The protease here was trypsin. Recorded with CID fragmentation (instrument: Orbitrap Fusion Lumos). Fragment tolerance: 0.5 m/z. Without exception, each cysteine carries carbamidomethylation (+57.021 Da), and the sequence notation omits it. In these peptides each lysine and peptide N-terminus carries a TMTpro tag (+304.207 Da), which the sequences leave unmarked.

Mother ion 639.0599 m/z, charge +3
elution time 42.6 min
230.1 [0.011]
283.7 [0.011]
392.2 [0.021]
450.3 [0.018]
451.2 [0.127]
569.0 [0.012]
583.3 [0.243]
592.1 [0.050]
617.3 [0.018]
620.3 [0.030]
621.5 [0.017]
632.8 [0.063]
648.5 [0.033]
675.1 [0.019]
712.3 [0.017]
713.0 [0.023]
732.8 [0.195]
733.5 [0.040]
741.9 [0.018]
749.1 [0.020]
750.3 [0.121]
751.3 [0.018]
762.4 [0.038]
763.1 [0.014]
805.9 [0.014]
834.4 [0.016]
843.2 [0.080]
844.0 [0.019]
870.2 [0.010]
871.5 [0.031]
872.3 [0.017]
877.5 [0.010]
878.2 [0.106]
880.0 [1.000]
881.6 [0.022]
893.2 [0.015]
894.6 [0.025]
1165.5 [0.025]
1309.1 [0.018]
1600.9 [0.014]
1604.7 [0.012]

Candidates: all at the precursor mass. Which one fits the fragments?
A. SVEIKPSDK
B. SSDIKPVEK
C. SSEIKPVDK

A - SVEIKPSDK.

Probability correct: 99%
Annotation: b5++ (583.3), b8++ (732.8), y1 (451.2), y4 (750.3), y5++ (592.1), y8++ (762.4), y6++ (648.5), b3 (620.3), y7++ (713.0), b1 (392.2), y4 13C (751.3)